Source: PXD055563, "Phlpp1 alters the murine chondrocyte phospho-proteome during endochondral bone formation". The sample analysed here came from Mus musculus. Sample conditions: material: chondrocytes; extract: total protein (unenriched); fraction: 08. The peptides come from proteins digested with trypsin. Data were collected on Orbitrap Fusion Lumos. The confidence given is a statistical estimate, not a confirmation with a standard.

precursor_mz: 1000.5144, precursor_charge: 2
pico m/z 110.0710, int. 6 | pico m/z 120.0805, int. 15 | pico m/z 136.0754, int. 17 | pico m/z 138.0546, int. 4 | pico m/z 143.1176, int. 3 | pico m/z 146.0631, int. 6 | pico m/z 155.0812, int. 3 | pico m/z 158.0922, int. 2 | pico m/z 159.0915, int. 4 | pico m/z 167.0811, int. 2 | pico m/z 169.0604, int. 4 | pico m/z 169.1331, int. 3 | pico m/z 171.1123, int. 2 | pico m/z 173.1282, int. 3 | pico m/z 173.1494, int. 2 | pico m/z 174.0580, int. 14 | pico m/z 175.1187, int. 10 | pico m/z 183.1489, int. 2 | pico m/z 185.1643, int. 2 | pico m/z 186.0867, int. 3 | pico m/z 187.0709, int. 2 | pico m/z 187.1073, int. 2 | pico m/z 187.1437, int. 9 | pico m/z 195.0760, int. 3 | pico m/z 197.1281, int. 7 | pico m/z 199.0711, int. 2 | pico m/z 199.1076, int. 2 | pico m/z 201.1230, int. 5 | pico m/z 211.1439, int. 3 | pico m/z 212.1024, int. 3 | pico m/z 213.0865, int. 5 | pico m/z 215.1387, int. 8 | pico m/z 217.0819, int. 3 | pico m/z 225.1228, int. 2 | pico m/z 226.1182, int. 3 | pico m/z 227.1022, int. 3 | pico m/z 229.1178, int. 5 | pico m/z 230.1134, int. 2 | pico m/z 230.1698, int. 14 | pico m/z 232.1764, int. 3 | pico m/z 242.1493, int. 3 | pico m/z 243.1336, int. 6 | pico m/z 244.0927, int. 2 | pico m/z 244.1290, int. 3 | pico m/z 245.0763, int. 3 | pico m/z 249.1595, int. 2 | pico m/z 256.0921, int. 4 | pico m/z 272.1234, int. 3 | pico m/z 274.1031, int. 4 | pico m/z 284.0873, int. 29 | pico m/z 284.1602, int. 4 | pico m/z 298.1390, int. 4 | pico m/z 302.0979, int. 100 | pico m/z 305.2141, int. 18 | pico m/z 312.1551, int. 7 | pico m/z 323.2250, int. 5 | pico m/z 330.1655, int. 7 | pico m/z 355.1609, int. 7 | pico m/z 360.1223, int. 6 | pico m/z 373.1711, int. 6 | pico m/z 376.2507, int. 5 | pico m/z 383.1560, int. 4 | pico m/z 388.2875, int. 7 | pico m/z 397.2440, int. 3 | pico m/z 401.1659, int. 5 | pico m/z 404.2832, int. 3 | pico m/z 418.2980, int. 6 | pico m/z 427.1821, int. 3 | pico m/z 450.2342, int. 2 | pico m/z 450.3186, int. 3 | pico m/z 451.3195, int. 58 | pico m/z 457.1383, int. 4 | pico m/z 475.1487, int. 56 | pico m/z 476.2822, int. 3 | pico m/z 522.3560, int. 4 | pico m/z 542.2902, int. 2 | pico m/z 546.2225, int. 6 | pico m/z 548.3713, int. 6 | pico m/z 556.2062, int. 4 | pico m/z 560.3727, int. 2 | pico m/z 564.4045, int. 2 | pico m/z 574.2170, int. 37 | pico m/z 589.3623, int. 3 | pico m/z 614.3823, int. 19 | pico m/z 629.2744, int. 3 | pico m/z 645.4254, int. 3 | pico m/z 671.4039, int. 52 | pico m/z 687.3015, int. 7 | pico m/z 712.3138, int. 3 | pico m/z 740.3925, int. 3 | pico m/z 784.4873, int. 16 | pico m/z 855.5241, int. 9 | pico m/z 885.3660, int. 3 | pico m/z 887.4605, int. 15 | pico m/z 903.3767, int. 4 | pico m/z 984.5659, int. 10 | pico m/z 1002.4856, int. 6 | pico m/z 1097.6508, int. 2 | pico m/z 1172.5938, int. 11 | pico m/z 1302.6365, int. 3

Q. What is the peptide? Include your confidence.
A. [Acetyl]-MEGDVLDTLEALGYK[TMTpro] (confidence 99%)

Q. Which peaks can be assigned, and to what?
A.
136.0754	immonium Y
146.0631	a1
174.0580	b1
242.1493	internal ALG
272.1234	internal GDV
284.0873	internal EGD-H2O
302.0979	internal EGD
305.2141	intact tag
312.1551	internal LDT-H2O
330.1655	internal LDT
360.1223	b3
401.1659	internal EGDV
451.3195	y1
457.1383	b4-H2O
475.1487	b4
546.2225	a5
556.2062	b5-H2O
574.2170	b5
614.3823	y2
671.4039	y3
687.3015	b6
784.4873	y4
855.5241	y5
885.3660	b8-H2O
903.3767	b8
984.5659	y6
1097.6508	y7

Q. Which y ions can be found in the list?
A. y1, y2, y3, y4, y5, y6 and y7.

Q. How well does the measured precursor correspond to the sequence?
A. theoretical_mz=1000.5145; error=-0.1 ppm.

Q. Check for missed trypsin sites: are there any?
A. None.